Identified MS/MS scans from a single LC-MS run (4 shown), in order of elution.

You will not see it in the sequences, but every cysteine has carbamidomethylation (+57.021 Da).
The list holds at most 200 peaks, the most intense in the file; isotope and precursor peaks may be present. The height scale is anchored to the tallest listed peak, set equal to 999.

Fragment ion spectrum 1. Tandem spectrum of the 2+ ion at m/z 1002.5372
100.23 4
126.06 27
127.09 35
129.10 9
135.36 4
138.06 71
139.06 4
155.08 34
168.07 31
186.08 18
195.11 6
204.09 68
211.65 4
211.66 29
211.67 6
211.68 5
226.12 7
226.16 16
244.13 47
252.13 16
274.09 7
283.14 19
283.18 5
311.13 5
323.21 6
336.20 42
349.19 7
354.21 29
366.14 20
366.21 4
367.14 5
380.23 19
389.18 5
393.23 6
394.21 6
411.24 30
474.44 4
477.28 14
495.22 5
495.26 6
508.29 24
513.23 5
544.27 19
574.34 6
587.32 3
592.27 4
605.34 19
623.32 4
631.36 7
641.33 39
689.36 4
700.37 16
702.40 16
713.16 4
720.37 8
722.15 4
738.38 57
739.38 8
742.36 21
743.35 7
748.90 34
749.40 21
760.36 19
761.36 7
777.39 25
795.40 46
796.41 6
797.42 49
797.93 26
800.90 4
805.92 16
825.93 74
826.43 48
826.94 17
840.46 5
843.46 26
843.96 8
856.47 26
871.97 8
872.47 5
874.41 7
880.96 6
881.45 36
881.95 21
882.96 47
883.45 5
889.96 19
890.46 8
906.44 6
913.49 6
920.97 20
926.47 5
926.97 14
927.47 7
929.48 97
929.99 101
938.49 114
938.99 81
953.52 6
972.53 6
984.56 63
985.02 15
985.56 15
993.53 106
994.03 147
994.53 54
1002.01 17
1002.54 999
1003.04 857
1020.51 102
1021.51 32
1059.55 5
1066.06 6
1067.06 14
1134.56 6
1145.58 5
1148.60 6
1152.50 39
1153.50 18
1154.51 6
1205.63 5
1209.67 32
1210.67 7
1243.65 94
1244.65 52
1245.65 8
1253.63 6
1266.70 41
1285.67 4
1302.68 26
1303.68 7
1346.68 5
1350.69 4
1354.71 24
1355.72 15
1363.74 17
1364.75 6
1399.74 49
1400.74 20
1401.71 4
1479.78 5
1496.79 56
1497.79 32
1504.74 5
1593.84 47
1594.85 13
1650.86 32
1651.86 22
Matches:
* KPQGPPPPGKPQGPPPQGDK, probability 99%
Calculated mass: 2003.0589 Da
Matched intensity: 83%
Bonds covered: 17 of 19
Peaks accounted for:
127.09  internal-GP-CO
129.10  y1-H2O+
155.08  internal-GP
195.11  internal-PP
226.12  internal-PQ
226.16  b2+
244.13  y2-H2O+
252.13  internal-GPP
283.14  internal-PQG
283.18  internal-PGK
336.20  b3-H2O+
349.19  internal-GPPP
354.21  b3+
380.23  internal-PPGK
393.23  b4-H2O+
394.21  b4-NH3+
411.24  b4+
477.28  internal-PPPGK
495.22  internal-PPQGD
508.29  b5+
544.27  y5+
574.34  internal-PPPPGK
592.27  internal-PPPQGD
605.34  b6+
623.32  y6-H2O+
641.33  y6+
700.37  y14++
702.40  b7+
720.37  y7-H2O+
738.38  y7+
739.38  y7+ M+1
748.90  y15++
749.40  y15++ M+1
777.39  y8-H2O+
795.40  y8+
796.41  y8+ M+1
797.42  y16++
797.93  y16++ M+1
825.93  y17++
826.43  y17++ M+1
826.94  y17++ M+2
843.46  b17++
843.96  b17++ M+1
856.47  b9+
871.97  b18++
872.47  b18++ M+1
880.96  y18-H2O++
881.45  y18-NH3++
881.95  y18-NH3++ M+1
889.96  y18++
890.46  y18++ M+1
906.44  y9-NH3+
920.97  b19-NH3++
929.48  b19++
929.99  b19++ M+1
938.49  y19++
938.99  y19++ M+1
984.56  b10+
985.56  b10+ M+1
993.53  parent-H2O++
994.03  parent-NH3++
994.53  parent-NH3++ M+1
1002.54  parent++
1003.04  parent++ M+1
1020.51  y10+
1021.51  y10+ M+1
1148.60  y11+
1205.63  y12+
1209.67  b12+
1210.67  b12+ M+1
1266.70  b13+
1302.68  y13+
1303.68  y13+ M+1
1363.74  b14+
1364.75  b14+ M+1
1399.74  y14+
1400.74  y14+ M+1
1496.79  y15+
1497.79  y15+ M+1
1593.84  y16+
1594.85  y16+ M+1
1650.86  y17+
1651.86  y17+ M+1

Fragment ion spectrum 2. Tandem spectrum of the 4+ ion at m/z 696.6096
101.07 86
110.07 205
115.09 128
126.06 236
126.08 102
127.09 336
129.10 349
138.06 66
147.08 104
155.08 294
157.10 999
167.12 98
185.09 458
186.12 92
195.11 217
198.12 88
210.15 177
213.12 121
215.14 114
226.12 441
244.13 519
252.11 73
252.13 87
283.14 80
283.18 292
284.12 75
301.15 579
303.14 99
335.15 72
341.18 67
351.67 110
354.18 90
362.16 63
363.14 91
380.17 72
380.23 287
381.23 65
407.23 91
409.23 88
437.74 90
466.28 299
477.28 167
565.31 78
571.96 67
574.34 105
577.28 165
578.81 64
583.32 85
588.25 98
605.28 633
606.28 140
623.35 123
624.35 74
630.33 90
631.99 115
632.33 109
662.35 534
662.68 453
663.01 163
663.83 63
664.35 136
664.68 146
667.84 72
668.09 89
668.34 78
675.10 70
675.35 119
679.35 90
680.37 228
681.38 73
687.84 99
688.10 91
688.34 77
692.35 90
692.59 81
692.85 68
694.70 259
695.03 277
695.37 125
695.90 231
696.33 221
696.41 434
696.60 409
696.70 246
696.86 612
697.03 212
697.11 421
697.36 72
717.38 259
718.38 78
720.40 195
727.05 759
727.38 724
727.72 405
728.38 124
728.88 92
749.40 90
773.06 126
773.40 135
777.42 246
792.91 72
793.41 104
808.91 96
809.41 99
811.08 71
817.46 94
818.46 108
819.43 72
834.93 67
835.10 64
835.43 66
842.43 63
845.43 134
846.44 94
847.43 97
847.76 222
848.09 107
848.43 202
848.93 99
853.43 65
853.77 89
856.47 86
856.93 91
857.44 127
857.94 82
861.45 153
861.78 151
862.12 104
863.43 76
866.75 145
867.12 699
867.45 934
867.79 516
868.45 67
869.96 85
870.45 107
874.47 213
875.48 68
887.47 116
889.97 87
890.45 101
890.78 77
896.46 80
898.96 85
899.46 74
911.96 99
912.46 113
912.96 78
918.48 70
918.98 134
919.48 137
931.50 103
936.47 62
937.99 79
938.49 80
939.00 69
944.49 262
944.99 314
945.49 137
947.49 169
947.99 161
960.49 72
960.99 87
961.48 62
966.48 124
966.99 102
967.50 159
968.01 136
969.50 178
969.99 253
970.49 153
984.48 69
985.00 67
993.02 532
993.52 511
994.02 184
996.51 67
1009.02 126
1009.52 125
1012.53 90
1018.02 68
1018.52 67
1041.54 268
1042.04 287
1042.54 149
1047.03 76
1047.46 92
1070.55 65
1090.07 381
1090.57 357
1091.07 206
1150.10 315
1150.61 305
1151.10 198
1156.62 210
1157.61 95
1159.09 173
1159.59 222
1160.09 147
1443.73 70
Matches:
* SPPGKPQGPPQQEGNKPQGPPPPGKPQG, probability 90%
Calculated mass: 2782.4151 Da
Matched intensity: 29%
Bonds covered: 13 of 27
From protein: Basic salivary proline-rich protein 4 (PRB4, P10163)
Peaks accounted for:
101.07  imm. Q
157.10  a2+
185.09  b2+
252.13  internal-PPG
283.14  y3-H2O+
283.18  internal-PGK
284.12  y3-NH3+
301.15  y3+
354.18  internal-PQQ
380.23  internal-PPGK
381.23  internal-PPGK M+1
437.74  y9++
477.28  internal-PPGKP
565.31  internal-PGKPQG
574.34  internal-PPPPGK
578.81  y12++
583.32  y6+
675.35  b7-NH3+
680.37  y7+
681.38  y7+ M+1
692.35  parent-NH3++++
749.40  b8+
773.06  y23+++
773.40  y23+++ M+1
777.42  y8+
792.91  y16++
848.43  y17-NH3++
848.93  y17-NH3++ M+1
856.93  y17++
857.44  y17++ M+1
857.94  y17++ M+2
867.12  y26+++
867.45  y26+++ M+1
867.79  y26+++ M+2
874.47  y9+
875.48  y9+ M+1
911.96  y18-H2O++
912.46  y18-H2O++ M+1
912.96  y18-H2O++ M+2
931.50  y10+
960.49  y19-H2O++
960.99  y19-H2O++ M+1
961.48  y19-H2O++ M+2
969.50  y19++
969.99  y19++ M+1
970.49  y19++ M+2
1009.02  y20-H2O++
1009.52  y20-H2O++ M+1
1018.02  y20++
1018.52  y20++ M+1
1156.62  y12+
1157.61  y12+ M+1
1159.09  y23++
1159.59  y23++ M+1
1160.09  y23++ M+2

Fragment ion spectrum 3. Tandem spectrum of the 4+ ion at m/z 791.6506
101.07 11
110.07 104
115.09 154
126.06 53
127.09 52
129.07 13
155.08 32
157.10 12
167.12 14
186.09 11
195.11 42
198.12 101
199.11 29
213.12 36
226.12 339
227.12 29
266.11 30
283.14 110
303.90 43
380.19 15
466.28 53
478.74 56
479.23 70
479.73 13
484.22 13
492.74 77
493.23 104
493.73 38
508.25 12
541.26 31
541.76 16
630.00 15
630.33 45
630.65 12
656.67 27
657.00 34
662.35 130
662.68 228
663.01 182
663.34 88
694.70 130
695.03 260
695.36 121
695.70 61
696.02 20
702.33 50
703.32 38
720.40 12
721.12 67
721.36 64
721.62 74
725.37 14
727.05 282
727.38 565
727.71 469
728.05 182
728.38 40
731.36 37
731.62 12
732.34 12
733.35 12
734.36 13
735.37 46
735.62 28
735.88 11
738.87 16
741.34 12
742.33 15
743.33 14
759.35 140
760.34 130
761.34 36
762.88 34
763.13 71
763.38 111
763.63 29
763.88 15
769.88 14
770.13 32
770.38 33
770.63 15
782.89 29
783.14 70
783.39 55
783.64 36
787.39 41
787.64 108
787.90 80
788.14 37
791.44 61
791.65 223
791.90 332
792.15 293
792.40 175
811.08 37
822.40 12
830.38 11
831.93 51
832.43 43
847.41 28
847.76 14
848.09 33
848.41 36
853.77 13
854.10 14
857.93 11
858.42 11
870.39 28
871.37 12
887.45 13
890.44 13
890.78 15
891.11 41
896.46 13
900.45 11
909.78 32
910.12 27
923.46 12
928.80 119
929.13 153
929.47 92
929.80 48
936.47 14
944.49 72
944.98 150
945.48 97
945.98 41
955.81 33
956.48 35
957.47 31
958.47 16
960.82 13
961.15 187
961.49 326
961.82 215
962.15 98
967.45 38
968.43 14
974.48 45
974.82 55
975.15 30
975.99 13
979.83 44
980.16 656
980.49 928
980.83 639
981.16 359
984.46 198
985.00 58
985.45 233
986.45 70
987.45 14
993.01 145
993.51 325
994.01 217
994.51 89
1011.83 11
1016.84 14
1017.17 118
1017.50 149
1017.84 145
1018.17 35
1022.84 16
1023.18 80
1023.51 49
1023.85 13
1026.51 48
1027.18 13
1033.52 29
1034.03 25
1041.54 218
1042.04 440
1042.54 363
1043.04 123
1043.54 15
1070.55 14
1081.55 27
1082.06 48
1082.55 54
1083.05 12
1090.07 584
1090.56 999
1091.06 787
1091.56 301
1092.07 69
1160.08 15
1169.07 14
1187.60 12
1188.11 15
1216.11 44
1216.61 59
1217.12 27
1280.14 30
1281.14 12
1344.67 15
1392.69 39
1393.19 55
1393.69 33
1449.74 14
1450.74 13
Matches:
* PQGPPQQGGHPPPPQ(deam)GRPQGPPQQGGHPRPP, probability 95%
Calculated mass: 3162.5608 Da
Matched intensity: 73%
Bonds covered: 20 of 30
From protein: Salivary acidic proline-rich phosphoprotein 1/2 (PRH1, P02810)
Peaks accounted for:
101.07  imm. Q
110.07  imm. H
127.09  internal-GP-CO
155.08  internal-GP
186.09  internal-QG
195.11  y2-H2O+
198.12  a2+
213.12  y2+
226.12  b2+
227.12  b2+ M+1
266.11  b3-NH3+
283.14  b3+
380.19  b4+
466.28  y4+
478.74  y9-NH3++
484.22  b10-NH3++
492.74  b10++
508.25  internal-PPQQG
541.26  b11++
630.33  y18+++
662.68  y19+++
663.01  y19+++ M+1
663.34  y19+++ M+2
695.03  y20+++
695.36  y20+++ M+1
695.70  y20+++ M+2
721.12  y28++++
721.36  y28++++ M+1
721.62  y28++++ M+2
725.37  y14++
727.38  y21+++
727.71  y21+++ M+1
728.05  y21+++ M+2
728.38  y21+++ M+3
735.37  y29++++
735.62  y29++++ M+1
735.88  y29++++ M+2
787.39  parent-NH3++++
787.64  parent-NH3++++ M+1
787.90  parent-NH3++++ M+2
788.14  parent-NH3++++ M+3
791.65  parent++++
791.90  parent++++ M+1
792.15  parent++++ M+2
792.40  parent++++ M+3
811.08  y24+++
830.38  b9-NH3+
831.93  y16++
832.43  y16++ M+1
847.41  b9+
853.77  y25+++
854.10  y25+++ M+1
857.93  b17++
858.42  b17++ M+1
896.46  y17++
928.80  y27+++
929.13  y27+++ M+1
929.47  y27+++ M+2
929.80  y27+++ M+3
936.47  y18-NH3++
944.98  y18++
945.48  y18++ M+1
945.98  y18++ M+2
956.48  y9-NH3+
961.15  y28+++
961.49  y28+++ M+1
961.82  y28+++ M+2
962.15  y28+++ M+3
967.45  b10-NH3+
980.16  y29+++
980.49  y29+++ M+1
980.83  y29+++ M+2
981.16  y29+++ M+3
984.46  b10+
985.00  y19-NH3++
993.51  y19++
994.01  y19++ M+1
994.51  y19++ M+2
1016.84  b30+++
1022.84  y30+++
1033.52  y20-NH3++
1034.03  y20-NH3++ M+1
1042.04  y20++
1042.54  y20++ M+1
1043.04  y20++ M+2
1043.54  y20++ M+3
1070.55  y10+
1090.56  y21++
1091.06  y21++ M+1
1091.56  y21++ M+2
1092.07  y21++ M+3
1160.08  b23++
1187.60  y23++
1188.11  y23++ M+1
1216.11  y24++
1216.61  y24++ M+1
1217.12  y24++ M+2
1280.14  y25++
1392.69  y27++
1393.19  y27++ M+1
1393.69  y27++ M+2
1449.74  y14+
1450.74  y14+ M+1

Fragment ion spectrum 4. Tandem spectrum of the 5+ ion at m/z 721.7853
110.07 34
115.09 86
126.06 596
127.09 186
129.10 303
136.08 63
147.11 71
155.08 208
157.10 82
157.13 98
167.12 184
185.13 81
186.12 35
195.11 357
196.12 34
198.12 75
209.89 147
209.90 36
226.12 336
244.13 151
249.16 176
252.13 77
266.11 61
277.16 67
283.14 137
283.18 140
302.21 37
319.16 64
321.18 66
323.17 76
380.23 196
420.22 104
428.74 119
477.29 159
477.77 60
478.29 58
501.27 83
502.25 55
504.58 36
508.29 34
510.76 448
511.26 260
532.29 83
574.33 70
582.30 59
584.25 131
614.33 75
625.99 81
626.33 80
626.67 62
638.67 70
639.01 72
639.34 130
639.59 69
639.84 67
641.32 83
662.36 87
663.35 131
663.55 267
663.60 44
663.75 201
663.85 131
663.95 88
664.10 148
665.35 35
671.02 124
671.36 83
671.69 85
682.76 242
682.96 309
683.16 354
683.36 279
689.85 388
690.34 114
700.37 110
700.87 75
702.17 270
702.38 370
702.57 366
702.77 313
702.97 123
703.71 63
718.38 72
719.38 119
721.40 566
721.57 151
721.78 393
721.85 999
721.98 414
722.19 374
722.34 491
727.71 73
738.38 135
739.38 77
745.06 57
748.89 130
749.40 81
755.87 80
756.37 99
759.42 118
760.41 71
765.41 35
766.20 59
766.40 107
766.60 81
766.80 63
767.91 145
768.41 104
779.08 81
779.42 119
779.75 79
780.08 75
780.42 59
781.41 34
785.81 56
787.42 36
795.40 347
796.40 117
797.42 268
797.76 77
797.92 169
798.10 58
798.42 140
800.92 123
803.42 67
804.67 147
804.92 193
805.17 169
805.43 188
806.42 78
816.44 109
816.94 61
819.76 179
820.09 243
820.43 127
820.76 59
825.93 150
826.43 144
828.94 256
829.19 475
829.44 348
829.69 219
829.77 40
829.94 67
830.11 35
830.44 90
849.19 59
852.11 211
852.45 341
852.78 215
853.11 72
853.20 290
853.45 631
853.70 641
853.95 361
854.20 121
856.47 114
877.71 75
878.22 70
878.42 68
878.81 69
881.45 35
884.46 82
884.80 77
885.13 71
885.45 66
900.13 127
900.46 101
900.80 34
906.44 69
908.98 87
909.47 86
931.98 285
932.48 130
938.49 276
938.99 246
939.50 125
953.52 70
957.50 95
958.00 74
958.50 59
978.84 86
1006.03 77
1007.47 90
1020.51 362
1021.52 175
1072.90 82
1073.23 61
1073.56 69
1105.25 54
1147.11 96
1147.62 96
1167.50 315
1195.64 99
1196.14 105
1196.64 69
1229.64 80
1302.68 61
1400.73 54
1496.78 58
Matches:
* PPPPPGKPQGPPPQGGNKPQGPPPPGKPQGPPPQGDK at M+1, probability 90%
Calculated mass: 3602.8746 Da
Matched intensity: 41%
Bonds covered: 20 of 36
Peaks accounted for:
129.10  y1-H2O+
147.11  y1+
167.12  a2+
195.11  b2+
196.12  b2+ M+1
244.13  y2-H2O+
252.13  internal-PPG
283.14  internal-PQG
283.18  internal-PGK
319.16  y3+
323.17  internal-PPQ
380.23  internal-PPGK
420.22  internal-PPPQ
502.25  y10-NH3++
508.29  internal-PGKPQ
510.76  y10++
511.26  y10++ M+1
574.33  internal-PPPPGK
582.30  internal-PQGGNK
614.33  b13-NH3++
625.99  y19+++
626.33  y19+++ M+1
626.67  y19+++ M+2
641.32  y6+
663.35  y34^5
663.55  y34^5 M+1
663.75  y34^5 M+2
663.95  y34^5 M+3
671.02  b21+++
671.36  b21+++ M+1
671.69  b21+++ M+2
682.76  y35^5
682.96  y35^5 M+1
683.16  y35^5 M+2
683.36  y35^5 M+3
700.37  y14++
700.87  y14++ M+1
702.17  y36^5
702.38  y36^5 M+1
702.57  y36^5 M+2
702.77  y36^5 M+3
738.38  y7+
739.38  y7+ M+1
748.89  y15++
749.40  y15++ M+1
787.42  y24+++
795.40  y8+
796.40  y8+ M+1
797.42  y16++
797.92  y16++ M+1
798.42  y16++ M+2
800.92  b17++
819.76  y25+++
820.09  y25+++ M+1
820.43  y25+++ M+2
820.76  y25+++ M+3
825.93  y17++
826.43  y17++ M+1
852.11  y26+++
852.45  y26+++ M+1
852.78  y26+++ M+2
853.11  y26+++ M+3
881.45  y18-NH3++
884.46  y27+++
884.80  y27+++ M+1
885.13  y27+++ M+2
906.44  y9-NH3+
938.49  y19++
938.99  y19++ M+1
939.50  y19++ M+2
953.52  b10+
1006.03  b21++
1020.51  y10+
1021.52  y10+ M+1
1302.68  y13+
1496.78  y15+

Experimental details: Sample source (organism): Homo sapiens. Saliva lysed in guanidine/TCEP/chloroacetamide, heated, sonicated, digested with LysC and trypsin, C18 Sep-Pak desalted; 2 h nano-LC on 50 cm C18 column, Q Exactive HF, positive mode, top12 DDA HCD. The sample: material: stimulated saliva; extract: LysC and trypsin digest; method: nano-LC C18 reversed phase, Q Exactive HF, top12 DDA HCD. The fragments were produced by HCD.